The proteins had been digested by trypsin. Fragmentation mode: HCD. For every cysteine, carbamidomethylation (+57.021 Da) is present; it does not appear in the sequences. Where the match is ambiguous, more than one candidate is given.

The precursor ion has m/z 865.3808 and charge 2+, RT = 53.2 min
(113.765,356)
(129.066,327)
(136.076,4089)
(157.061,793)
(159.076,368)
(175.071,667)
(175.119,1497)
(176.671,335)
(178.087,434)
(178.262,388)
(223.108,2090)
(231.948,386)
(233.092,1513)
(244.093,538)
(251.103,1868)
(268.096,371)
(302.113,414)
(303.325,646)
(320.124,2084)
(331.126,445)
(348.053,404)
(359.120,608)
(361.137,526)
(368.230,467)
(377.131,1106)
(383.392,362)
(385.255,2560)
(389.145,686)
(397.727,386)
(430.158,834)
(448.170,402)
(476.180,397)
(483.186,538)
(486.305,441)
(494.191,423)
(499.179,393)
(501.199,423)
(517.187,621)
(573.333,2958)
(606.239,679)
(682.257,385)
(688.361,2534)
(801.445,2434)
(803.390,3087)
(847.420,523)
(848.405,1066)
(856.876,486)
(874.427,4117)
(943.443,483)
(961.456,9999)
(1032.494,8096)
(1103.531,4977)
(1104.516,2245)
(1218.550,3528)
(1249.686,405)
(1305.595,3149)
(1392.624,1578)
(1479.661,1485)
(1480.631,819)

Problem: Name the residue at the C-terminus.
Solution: R (arginine).

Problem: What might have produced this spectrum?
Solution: YSSSSDAASADDSTPLR
Estimated confidence: 0.99

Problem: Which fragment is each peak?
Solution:
y9: 961.456
y10: 1032.494
y11: 1103.531
y8: 874.427
Y immonium: 136.076
y12: 1218.550
y13: 1305.595
y7: 803.390
y5: 573.333
y3: 385.255
y6: 688.361
a2: 223.108
b3-H2O: 320.124
b2: 251.103
y14: 1392.624
b2-H2O: 233.092
y1: 175.119
y15: 1479.661
int(SSSD): 377.131
int(SS-H2O): 157.061
int(SS): 175.071
int(SSDA): 361.137
y9-H2O: 943.443
y3-NH3: 368.230
y4: 486.305
b5-H2O: 494.191
int(AS): 159.076

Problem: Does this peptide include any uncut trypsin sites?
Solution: There are none.

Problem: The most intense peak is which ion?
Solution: At m/z 961.456: y9, corresponding to the last 9 residues (SADDSTPLR), charge 1+.

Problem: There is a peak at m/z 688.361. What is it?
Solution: The peak at m/z 688.361 comes from y6, that is, the last 6 residues (DSTPLR), charge 1+.

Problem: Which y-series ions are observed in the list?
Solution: y1, y3, y4, y5, y6, y7, y8, y9, y10, y11, y12, y13, y14 and y15.